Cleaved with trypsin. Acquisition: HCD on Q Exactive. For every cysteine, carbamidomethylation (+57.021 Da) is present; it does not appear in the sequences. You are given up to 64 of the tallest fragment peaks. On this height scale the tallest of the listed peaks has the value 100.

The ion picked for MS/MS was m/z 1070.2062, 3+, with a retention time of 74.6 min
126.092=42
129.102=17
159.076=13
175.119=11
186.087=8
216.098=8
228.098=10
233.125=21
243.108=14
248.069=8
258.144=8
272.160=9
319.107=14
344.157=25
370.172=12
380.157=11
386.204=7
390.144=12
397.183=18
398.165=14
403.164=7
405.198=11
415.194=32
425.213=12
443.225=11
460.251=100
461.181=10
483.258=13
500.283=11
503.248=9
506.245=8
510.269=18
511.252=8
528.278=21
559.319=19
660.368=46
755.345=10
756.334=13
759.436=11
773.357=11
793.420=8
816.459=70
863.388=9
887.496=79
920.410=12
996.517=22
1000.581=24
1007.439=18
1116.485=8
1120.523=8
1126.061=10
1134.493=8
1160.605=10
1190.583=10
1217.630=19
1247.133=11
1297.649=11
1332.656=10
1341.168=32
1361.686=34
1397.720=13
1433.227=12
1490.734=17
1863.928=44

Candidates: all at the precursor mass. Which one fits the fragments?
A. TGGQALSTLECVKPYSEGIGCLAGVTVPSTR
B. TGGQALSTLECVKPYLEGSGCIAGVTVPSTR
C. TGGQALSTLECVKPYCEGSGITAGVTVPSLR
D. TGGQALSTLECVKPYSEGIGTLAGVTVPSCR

Answer: B
For the b and y ions, the match counts are 24 for A, 26 for B, 16 for C and 17 for D.

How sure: confident
Fragment ions: 460.25 = y4; 887.50 = y9; 816.46 = y8; 660.37 = y6; 1863.93 = y18; 1361.69 = y14; 415.19 = b5; 1341.17 = y25(2+); 344.16 = b4; 1000.58 = y10; 996.52 = y19(2+); 528.28 = b6; 1217.63 = y12; 559.32 = y5; 397.18 = b5-H2O; 510.27 = b6-H2O; 1490.73 = y15; 398.17 = b5-NH3; 243.11 = internal-GGQ; 159.08 = b2; 1397.72 = y26(2+); 1433.23 = y27(2+); 1247.13 = y23(2+); 175.12 = y1; 500.28 = a6; 759.44 = y7; 443.23 = y4-NH3; 1297.65 = y24(2+); 1160.61 = y11; 1190.58 = y22(2+); 1126.06 = y21(2+); 1332.66 = y25-NH3(2+); 272.16 = internal-ALS; 503.25 = internal-PYLE; 216.10 = b3; 258.14 = internal-GVT; 186.09 = internal-GQ; 511.25 = b6-NH3; 403.16 = internal-LEC